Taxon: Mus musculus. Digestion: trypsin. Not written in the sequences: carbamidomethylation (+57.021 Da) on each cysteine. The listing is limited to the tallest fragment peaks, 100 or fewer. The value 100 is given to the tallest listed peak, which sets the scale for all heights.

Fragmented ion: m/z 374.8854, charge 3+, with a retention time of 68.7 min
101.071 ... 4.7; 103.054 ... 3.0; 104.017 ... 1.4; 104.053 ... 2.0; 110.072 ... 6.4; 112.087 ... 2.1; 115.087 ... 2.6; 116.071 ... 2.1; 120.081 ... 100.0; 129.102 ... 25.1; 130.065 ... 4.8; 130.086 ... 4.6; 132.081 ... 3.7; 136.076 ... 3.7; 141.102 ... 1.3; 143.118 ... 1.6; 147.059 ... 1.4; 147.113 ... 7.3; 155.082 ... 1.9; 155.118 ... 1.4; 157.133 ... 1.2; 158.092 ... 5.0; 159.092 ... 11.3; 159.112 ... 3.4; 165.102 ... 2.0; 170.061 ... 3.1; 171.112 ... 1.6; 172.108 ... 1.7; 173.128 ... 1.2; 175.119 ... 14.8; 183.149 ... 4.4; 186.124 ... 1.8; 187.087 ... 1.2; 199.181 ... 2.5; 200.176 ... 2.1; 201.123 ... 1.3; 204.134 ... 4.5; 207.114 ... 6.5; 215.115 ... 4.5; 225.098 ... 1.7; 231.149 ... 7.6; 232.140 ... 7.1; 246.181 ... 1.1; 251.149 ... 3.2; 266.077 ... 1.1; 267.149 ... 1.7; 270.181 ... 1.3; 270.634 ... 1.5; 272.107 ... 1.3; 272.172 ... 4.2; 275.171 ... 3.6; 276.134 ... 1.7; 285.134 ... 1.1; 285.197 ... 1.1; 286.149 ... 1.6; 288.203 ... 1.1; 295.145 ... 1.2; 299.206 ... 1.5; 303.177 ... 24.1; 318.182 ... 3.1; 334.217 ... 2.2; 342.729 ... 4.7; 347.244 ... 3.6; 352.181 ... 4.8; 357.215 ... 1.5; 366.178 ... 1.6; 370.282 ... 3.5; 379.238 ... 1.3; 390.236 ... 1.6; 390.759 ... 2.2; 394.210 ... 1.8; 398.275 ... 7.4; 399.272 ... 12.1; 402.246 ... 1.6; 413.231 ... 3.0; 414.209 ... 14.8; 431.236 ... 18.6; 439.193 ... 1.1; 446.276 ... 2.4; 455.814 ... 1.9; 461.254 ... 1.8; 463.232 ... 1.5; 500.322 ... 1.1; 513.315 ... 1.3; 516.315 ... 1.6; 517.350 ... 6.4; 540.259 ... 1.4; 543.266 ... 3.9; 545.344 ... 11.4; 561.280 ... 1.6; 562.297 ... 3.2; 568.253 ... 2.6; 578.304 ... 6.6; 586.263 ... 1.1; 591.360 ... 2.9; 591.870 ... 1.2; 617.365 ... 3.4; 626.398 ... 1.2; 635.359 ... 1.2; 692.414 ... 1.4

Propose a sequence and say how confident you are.
1. KVAVFFQAGR (99%)

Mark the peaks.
[(120.081, "F immonium"), (303.177, "y3"), (431.236, "y4"), (175.119, "y1"), (414.209, "y4-NH3"), (545.344, "b5"), (398.275, "b4"), (232.140, "y2"), (578.304, "y5"), (517.350, "a5"), (158.092, "y1-NH3"), (101.071, "Q immonium"), (215.115, "y2-NH3"), (370.282, "a4"), (318.182, "int AVF"), (112.087, "R-NH3 immonium"), (200.176, "a2"), (394.210, "int VFF"), (267.149, "int FF-CO"), (276.134, "int FQ"), (143.118, "int VA-CO"), (171.112, "int VA"), (286.149, "y3-NH3"), (561.280, "y5-NH3"), (299.206, "b3"), (692.414, "b6"), (141.102, "b3-H2O 2+"), (270.181, "int VAV"), (295.145, "int FF")]

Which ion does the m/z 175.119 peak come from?
The signal at m/z 175.119 corresponds to y1, namely the last residue (R), charge 1+.

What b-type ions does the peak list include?
b3, b4, b5 and b6.

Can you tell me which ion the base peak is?
The identity of the m/z 120.081 peak is F immonium: the immonium ion of phenylalanine.

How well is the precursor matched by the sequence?
Calculated m/z 374.8855 implies an error of -0.2 ppm.